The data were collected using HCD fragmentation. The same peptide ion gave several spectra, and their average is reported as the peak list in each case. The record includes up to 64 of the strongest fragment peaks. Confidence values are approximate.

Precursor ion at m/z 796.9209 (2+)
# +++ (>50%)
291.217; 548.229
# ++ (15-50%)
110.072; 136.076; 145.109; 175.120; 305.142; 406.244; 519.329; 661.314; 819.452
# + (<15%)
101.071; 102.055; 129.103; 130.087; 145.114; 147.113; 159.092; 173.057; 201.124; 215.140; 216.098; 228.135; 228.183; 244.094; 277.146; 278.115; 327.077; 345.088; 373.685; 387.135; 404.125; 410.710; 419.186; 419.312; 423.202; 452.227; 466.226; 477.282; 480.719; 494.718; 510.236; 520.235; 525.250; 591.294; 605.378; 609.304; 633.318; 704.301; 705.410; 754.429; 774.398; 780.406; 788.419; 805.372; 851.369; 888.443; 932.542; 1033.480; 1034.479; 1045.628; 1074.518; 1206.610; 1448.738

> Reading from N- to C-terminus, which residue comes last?
K (lysine).

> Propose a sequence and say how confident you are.
(+144.10)-C(+57.02)NEIINWLDK(+144.10) (99%)

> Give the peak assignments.
102.055 is E immonium, 145.109 is tag ion, 159.092 is W immonium, 216.098 is int(NE-CO), 228.135 is int(IN), 244.094 is int(NE), 277.146 is a1, 291.217 is y1, 305.142 is b1, 406.244 is y2, 419.186 is b2, 519.329 is y3, 520.235 is a3, 548.229 is b3, 633.318 is a4, 661.314 is b4, 705.410 is y4, 774.398 is b5, 788.419 is precursor-NH3^2, 819.452 is y5, 888.443 is b6, 932.542 is y6, 1045.628 is y7, 1074.518 is b7

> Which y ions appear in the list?
y1, y2, y3, y4, y5, y6 and y7.

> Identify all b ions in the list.
b1, b2, b3, b4, b5, b6 and b7.

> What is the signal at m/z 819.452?
The peak at m/z 819.452 comes from y5, that is, the last 5 residues (NWLDK), charge 1+.